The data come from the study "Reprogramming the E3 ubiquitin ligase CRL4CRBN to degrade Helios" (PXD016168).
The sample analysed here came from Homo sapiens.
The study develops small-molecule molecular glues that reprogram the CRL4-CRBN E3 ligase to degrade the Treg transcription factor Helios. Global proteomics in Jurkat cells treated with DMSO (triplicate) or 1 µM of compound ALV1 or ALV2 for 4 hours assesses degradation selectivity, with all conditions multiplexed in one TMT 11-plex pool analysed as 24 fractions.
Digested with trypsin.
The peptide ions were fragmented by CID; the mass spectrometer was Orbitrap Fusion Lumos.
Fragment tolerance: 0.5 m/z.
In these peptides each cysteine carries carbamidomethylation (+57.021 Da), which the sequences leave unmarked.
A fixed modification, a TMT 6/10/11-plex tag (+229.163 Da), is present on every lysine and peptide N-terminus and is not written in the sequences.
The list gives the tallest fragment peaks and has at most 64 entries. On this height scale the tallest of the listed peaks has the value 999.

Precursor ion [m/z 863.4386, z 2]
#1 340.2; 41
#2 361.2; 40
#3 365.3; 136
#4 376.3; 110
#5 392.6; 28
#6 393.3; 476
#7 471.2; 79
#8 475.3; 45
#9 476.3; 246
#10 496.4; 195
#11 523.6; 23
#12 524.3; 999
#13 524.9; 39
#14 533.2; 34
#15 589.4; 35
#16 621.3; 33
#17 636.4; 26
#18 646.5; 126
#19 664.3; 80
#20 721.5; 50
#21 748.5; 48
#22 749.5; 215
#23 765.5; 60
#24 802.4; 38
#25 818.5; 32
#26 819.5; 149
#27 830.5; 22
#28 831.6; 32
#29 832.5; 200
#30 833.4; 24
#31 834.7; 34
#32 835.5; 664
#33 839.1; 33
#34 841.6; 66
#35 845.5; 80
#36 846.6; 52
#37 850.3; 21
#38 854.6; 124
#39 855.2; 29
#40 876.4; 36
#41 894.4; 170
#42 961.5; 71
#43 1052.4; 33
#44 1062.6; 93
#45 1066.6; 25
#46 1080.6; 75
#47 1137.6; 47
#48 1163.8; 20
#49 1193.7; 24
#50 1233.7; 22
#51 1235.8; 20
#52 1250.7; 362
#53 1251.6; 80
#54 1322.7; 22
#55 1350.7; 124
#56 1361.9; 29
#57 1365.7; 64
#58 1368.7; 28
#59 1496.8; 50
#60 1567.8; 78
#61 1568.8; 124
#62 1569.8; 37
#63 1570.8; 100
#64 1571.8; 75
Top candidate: MDGMTEWGNVK, 99%
Mods: only the fixed ones
Formula: C69[13C]8H122N16[15N]2O22S2
Mass error: -0.3 ppm
Intensity explained: 35%
Backbone bonds with an ion: 10 of 10
Measured neutral mass: 1724.863 Da
Annotated peaks:
361.2,b1
376.3,y1
475.3,y2
476.3,b2
533.2,b3
589.4,y3
636.4,a4
646.5,y4
664.3,b4
765.5,b5
832.5,y5
833.4,y5 M+1
854.6,parent-H2O++
876.4,b6-H2O
894.4,b6
961.5,y6
1062.6,y7
1080.6,b7
1137.6,b8
1193.7,y8
1250.7,y9
1251.6,b9
1322.7,a10
1350.7,b10
1365.7,y10